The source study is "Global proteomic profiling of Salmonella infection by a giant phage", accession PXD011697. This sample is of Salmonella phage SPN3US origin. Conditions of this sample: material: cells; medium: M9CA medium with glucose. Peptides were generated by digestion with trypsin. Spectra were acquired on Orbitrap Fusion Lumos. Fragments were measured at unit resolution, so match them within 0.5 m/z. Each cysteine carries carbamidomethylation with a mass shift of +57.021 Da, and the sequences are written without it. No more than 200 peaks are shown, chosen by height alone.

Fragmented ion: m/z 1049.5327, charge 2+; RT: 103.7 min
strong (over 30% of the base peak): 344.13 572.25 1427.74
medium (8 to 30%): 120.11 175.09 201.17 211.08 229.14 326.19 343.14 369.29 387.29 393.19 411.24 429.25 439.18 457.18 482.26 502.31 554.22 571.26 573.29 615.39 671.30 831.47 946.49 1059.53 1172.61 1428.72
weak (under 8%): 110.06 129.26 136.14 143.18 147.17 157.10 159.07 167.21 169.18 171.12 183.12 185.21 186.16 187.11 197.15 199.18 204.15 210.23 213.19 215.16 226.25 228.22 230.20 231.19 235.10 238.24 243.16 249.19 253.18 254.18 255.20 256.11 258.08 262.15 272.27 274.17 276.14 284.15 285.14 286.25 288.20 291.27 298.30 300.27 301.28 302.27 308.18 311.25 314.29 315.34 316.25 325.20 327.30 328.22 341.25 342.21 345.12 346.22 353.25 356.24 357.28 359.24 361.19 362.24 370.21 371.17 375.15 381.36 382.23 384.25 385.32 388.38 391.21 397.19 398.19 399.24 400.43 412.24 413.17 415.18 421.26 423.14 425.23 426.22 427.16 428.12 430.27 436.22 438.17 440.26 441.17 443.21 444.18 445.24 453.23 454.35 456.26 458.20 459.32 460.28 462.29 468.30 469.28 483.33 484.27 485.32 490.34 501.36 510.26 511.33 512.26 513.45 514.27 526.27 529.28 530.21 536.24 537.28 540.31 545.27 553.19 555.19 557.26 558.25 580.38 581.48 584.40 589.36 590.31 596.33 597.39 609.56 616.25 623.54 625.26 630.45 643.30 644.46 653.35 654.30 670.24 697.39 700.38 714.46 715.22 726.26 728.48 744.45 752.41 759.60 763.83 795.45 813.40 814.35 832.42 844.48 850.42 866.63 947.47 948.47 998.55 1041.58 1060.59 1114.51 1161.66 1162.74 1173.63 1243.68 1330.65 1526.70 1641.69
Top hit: [Carbamyl]-ANDIDVPSALIDSEIDVLR (confidence 80%)
Peak annotations:
  157.10 y1-H2O
  175.09 y1
  201.17 a2
  211.08 b2-H2O
  229.14 b2
  288.20 y2
  326.19 b3-H2O
  344.13 b3
  369.29 y3-H2O
  387.29 y3
  388.38 y3 13C
  429.25 a4
  439.18 b4-H2O
  457.18 b4
  458.20 b4 13C
  502.31 y4
  554.22 b5-H2O
  572.25 b5
  573.29 b5 13C
  597.39 y5-H2O
  615.39 y5
  616.25 y5 13C
  643.30 a6
  653.35 b6-H2O
  671.30 b6
  744.45 y6
  831.47 y7
  832.42 y7 13C
  946.49 y8
  947.47 y8 13C
  1041.58 y9-H2O
  1059.53 y9
  1060.59 y9 13C
  1172.61 y10
  1173.63 y10 13C
  1243.68 y11
  1427.74 y13
  1428.72 y13 13C